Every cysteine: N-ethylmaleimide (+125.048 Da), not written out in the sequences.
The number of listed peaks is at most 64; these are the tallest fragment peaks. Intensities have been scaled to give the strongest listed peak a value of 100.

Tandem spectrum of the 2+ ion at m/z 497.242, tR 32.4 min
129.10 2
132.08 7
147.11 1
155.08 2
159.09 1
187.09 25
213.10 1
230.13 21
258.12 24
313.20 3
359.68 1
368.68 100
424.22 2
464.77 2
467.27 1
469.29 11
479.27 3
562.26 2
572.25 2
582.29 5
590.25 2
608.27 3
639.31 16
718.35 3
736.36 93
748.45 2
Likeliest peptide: AWPGGTGGYK
Match confidence: very strong, 99%
Intensity explained: 81%; Backbone bonds with an ion: 5 of 9; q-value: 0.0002
Ion assignments: {"y1": 147.11, "y4": 424.22, "y6": 582.29, "y7": 639.31, "y8": 736.36, "y8^2+": 368.68, "b2": 258.12, "y1-18": 129.10, "y8-18": 718.35, "y8-18^2+": 359.68, "a2": 230.13, "internal PG": 155.08, "immonium W": 159.09}

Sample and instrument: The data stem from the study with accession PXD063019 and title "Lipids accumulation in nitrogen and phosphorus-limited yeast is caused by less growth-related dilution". The study's record names Yarrowia lipolytica and Rhodotorula toruloides. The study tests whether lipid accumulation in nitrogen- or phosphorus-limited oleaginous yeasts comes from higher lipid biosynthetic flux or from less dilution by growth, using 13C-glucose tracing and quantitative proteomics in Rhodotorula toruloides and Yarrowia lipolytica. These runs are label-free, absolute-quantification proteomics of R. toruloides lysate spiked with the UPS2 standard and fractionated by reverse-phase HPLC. The sample: strain: IFO0880; material: cells; method: label-free data-dependent acquisition, Orbitrap Fusion Lumos. Cleaved with trypsin. Fragment ions were generated by HCD.